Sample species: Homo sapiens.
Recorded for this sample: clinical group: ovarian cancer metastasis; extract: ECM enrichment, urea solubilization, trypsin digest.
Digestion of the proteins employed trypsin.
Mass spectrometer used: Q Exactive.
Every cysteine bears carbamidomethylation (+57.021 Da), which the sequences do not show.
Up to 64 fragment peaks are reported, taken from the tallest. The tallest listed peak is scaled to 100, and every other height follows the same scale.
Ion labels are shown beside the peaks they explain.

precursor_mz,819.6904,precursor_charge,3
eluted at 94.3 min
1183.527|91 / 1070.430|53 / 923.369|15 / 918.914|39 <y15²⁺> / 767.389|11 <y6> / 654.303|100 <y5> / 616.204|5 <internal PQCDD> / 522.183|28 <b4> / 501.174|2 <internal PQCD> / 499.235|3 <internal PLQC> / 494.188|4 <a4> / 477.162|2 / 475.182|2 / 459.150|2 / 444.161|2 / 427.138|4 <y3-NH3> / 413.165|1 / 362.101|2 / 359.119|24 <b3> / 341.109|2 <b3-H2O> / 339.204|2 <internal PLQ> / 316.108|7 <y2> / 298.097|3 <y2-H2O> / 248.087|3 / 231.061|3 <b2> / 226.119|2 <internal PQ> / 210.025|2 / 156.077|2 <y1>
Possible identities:
* DDQYVPQCDDLGHFIPLQCH	probable
Chemical formula: C106H153N29O35S2
Calculated monoisotopic mass: 2456.0525 Da
Error: -1.3 ppm
Share of listed intensity explained: 58%
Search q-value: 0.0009
Protein: Nidogen-2 (NID2, Q14112)
Protein positions: 1036-1055
Neutral mass: 2456.049 Da